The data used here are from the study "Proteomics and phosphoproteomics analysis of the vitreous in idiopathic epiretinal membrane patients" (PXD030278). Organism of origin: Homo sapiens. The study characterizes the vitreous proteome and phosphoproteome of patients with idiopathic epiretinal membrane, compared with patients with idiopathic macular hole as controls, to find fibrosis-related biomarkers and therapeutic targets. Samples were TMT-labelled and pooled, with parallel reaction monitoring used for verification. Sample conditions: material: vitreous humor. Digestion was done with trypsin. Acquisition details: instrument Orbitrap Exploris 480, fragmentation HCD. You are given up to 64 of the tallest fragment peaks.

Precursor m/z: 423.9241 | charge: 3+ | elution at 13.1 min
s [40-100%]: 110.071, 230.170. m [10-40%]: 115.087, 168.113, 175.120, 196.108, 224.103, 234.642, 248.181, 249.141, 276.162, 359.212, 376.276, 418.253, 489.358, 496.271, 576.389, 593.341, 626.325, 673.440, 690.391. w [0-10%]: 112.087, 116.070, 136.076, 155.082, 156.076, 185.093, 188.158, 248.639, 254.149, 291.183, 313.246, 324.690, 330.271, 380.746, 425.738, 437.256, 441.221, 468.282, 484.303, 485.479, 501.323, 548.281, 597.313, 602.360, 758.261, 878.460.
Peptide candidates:
1. [+229.1629]-Q[+0.9840]HTPSLK[+229.1629] [confident]
PTMs: a TMT 6/10/11-plex tag on the N-terminus, deamidation on Q1 and a TMT 6/10/11-plex tag on K7
Precursor mass error: +0.8 ppm
Share of listed intensity explained: 47%
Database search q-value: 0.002
Residues whose order the peaks leave open: none
Ion assignments:
y1+	376.276
y2+	489.358
y3+	576.389
y4+	673.440
b1+	359.212
b2+	496.271
b2++	248.639
b3+	597.313
imm H	110.071
whole tag	230.170